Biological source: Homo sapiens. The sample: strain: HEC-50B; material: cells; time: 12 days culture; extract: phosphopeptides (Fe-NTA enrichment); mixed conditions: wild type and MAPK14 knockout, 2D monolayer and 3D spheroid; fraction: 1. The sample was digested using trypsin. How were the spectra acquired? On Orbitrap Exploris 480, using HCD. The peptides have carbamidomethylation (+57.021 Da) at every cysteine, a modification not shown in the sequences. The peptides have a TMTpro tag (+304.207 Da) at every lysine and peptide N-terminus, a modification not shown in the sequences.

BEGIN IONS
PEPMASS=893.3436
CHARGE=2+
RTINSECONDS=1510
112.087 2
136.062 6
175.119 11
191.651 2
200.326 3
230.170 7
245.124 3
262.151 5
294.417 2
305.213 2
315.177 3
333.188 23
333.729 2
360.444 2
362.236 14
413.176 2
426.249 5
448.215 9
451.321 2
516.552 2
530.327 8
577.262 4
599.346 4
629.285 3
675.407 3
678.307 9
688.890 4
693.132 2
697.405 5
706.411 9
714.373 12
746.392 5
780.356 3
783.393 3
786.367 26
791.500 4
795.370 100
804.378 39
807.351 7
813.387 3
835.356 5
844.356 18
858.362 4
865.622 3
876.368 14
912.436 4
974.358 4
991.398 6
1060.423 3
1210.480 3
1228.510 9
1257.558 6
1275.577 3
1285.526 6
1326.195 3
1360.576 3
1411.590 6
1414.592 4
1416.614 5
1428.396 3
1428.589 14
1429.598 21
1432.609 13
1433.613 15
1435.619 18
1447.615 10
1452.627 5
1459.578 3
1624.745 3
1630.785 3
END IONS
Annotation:
| m/z | ion |
|---|---|
| 175.119 | y1 |
| 262.151 | y2 |
| 333.188 | y3 |
| 448.215 | y4 |
| 577.262 | y5 |
| 678.307 | y6 |
| 807.351 | y7 |
| 362.236 | b1 |
| 530.327 | b3 |
| 245.124 | y2-NH3 |
| 315.177 | y3-H2O |
| 876.368 | y8-H3PO4 |
| 991.398 | y9-H3PO4 |
| 599.346 | b4-H3PO4 |
| 714.373 | b5-H3PO4 |
| 844.356 | precursor-H3PO4^2 |
| 112.087 | immonium R-NH3 |
| 305.213 | tag ion |
Candidate peptides:
1. GPAS[Phospho]DS[Phospho]ETEDASR (confidence 0.90)
Mass error: -5.7 ppm | Cleavages seen: 9 of 12 | Source protein: Protein IWS1 homolog (IWS1, Q96ST2) | Location: 310-322 | Precursor neutral mass: 1784.673 Da | Order taken from the database: P2-A3, S4-S6